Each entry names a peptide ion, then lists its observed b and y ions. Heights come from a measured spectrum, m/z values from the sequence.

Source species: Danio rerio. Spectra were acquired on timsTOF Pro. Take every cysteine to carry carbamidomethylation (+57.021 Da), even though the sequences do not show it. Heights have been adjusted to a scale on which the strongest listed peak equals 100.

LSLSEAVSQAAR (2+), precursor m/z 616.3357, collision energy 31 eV
    1118.580 20 <y(11)>
    1031.548 18 <y(10)>
    986.515 7 <b(10)>
    918.464 39 <y(9)>
    831.432 47 <y(8)>
    787.420 10 <b(8)>
    702.389 98 <y(7)>
    700.388 13 <b(7)>
    631.352 42 <y(6)>
    601.319 15 <b(6)>
    532.284 100 <y(5)>
    530.282 8 <b(5)>
    445.252 20 <y(4)>
    401.239 17 <b(4)>
    317.193 24 <y(3)>
    314.207 14 <b(3)>
    246.156 10 <y(2)>

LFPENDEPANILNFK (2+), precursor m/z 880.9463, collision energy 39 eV
    1403.680 12 <y(12)>
    1274.638 15 <y(11)>
    1160.595 18 <y(10)>
    1045.568 60 <y(9)>
    916.525 57 <y(8)>
    845.368 43 <b(7)>
    819.472 68 <y(7)>
    748.435 62 <y(6)>
    634.392 71 <y(5)>
    601.298 14 <b(5)>
    521.308 29 <y(4)>
    408.224 100 <y(3)>
    294.181 43 <y(2)>

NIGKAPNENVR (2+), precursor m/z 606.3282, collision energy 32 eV
    1037.537 6 <b(10)>
    984.522 22 <y(9)>
    927.501 16 <y(8)>
    799.406 43 <y(7)>
    728.369 100 <y(6)>
    695.383 10 <b(7)>
    631.316 10 <y(5)>
    581.341 6 <b(6)>
    517.273 13 <y(4)>
    484.288 26 <b(5)>
    413.251 10 <b(4)>
    388.230 8 <y(3)>
    285.156 12 <b(3)>
    274.187 7 <y(2)>
    228.134 19 <b(2)>

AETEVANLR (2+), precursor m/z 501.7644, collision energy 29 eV
    931.484 9 <y(8)>
    828.410 4 <b(8)>
    802.442 75 <y(7)>
    715.326 5 <b(7)>
    701.394 74 <y(6)>
    572.352 100 <y(5)>
    530.246 5 <b(5)>
    473.283 65 <y(4)>
    431.177 2 <b(4)>
    402.246 12 <y(3)>
    302.135 10 <b(3)>
    288.203 19 <y(2)>
    201.087 10 <b(2)>

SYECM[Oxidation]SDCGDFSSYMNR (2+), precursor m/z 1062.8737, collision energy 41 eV
    1455.450 30 <b(12)>
    1438.536 12 <y(12)>
    1351.504 59 <y(11)>
    1236.477 27 <y(10)>
    1221.349 39 <b(10)>
    1076.447 19 <y(9)>
    1049.301 53 <b(8)>
    1019.425 12 <y(8)>
    904.398 81 <y(7)>
    889.270 14 <b(7)>
    774.243 100 <b(6)>
    757.330 64 <y(6)>
    687.211 43 <b(5)>
    670.298 58 <y(5)>
    583.266 51 <y(4)>
    540.176 32 <b(4)>
    420.202 46 <y(3)>
    380.145 14 <b(3)>
    289.162 66 <y(2)>
    251.103 74 <b(2)>

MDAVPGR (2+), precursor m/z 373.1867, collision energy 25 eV
    614.326 33 <y(6)>
    499.299 17 <y(5)>
    428.262 14 <y(4)>
    329.193 100 <y(3)>
    318.112 19 <b(3)>
    247.075 19 <b(2)>

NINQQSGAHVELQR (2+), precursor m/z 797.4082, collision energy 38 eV
    1419.698 19 <b(13)>
    1366.682 28 <y(12)>
    1252.639 17 <y(11)>
    1178.555 11 <b(11)>
    1124.581 30 <y(10)>
    1049.512 13 <b(10)>
    996.522 15 <y(9)>
    950.444 20 <b(9)>
    909.490 41 <y(8)>
    852.469 5 <y(7)>
    813.385 26 <b(8)>
    781.432 25 <y(6)>
    742.348 22 <b(7)>
    685.326 20 <b(6)>
    644.373 32 <y(5)>
    598.294 16 <b(5)>
    545.304 100 <y(4)>
    470.236 48 <b(4)>
    416.262 64 <y(3)>
    342.177 31 <b(3)>
    303.178 18 <y(2)>
    228.134 24 <b(2)>

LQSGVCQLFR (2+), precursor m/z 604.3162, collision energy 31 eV
    1094.541 40 <y(9)>
    966.483 100 <y(8)>
    879.451 34 <y(7)>
    822.429 21 <y(6)>
    723.361 84 <y(5)>
    645.302 31 <b(6)>
    563.330 84 <y(4)>
    435.271 65 <y(3)>
    386.203 37 <b(4)>
    329.182 74 <b(3)>
    322.187 68 <y(2)>
    242.150 13 <b(2)>

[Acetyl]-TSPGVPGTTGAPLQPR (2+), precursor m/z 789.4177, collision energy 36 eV
    1306.664 37 <b(14)>
    1193.664 19 <y(12)>
    1094.595 35 <y(11)>
    997.543 8 <y(10)>
    940.521 19 <y(9)>
    839.473 35 <y(8)>
    739.362 22 <b(8)>
    738.426 10 <y(7)>
    681.404 42 <y(6)>
    638.314 10 <b(7)>
    610.367 36 <y(5)>
    581.293 40 <b(6)>
    484.240 73 <b(5)>
    400.230 38 <y(3)>
    385.172 100 <b(4)>
    328.150 61 <b(3)>
    272.172 50 <y(2)>
    231.098 19 <b(2)>

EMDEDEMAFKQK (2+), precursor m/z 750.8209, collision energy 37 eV
    1240.551 33 <y(10)>
    1125.525 8 <y(9)>
    1098.375 24 <b(9)>
    996.482 48 <y(8)>
    951.307 8 <b(8)>
    881.455 62 <y(7)>
    880.270 11 <b(7)>
    752.412 37 <y(6)>
    749.229 27 <b(6)>
    621.372 50 <y(5)>
    620.187 31 <b(5)>
    550.335 100 <y(4)>
    505.160 25 <b(4)>
    403.266 37 <y(3)>
    376.117 41 <b(3)>
    275.171 23 <y(2)>
    261.090 26 <b(2)>